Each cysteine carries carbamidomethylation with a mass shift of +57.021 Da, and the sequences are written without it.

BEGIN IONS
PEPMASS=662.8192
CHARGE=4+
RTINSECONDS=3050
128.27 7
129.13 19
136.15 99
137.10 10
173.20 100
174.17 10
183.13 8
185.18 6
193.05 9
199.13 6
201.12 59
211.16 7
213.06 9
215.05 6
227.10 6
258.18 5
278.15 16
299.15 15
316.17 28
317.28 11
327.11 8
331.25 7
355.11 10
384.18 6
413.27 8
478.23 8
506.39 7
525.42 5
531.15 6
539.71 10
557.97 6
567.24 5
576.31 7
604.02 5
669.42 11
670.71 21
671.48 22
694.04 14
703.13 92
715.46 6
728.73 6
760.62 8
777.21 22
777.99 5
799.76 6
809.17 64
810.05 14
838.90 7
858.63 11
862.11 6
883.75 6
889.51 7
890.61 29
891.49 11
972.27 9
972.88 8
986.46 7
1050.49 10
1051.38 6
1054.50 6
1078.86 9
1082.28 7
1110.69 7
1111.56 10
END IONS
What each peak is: y1-H2O (129.13) | immonium Y (136.15) | a2 (173.20) | b2-H2O (183.13) | b2 (201.12) | b3 (316.17) | y3 (331.25) | y14+++ (539.71) | b12++ (671.48) | y12-H2O++ (694.04) | y12++ (703.13) | y6-H2O (715.46) | y13++ (760.62) | y14++ (809.17) | y15++ (890.61) | y16++ (972.27) | y9 (1050.49) | y9 13C (1051.38) | y19++ (1110.69) | b10-H2O (1111.56)
Top hit: TVDIGGYYYPDPEKTSEVM[Oxidation]RPSK (confidence 99%)
Mods: oxidation on M19
Formula: C117H178N28O40S
Calculated monoisotopic mass: 2647.2476 Da
Error: +0.0 ppm
Bond coverage: 11 of 22
Protein: Isocitrate dehydrogenase [NADP] (MSMEG_1654, A0QSZ3)
Species: Mycolicibacterium smegmatis
Neutral mass: 2647.248 Da

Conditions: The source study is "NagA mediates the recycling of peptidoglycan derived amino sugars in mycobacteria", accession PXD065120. The sample comes from Mycolicibacterium smegmatis. Recorded for this sample: material: whole cells; medium: Middlebrook 7H9; time: mid-exponential phase (OD600 0.8); genotype: wild type. Proteins were cut into peptides with trypsin. Source instrument: Orbitrap Fusion. Fragments were measured at unit resolution, so match them within 0.5 m/z.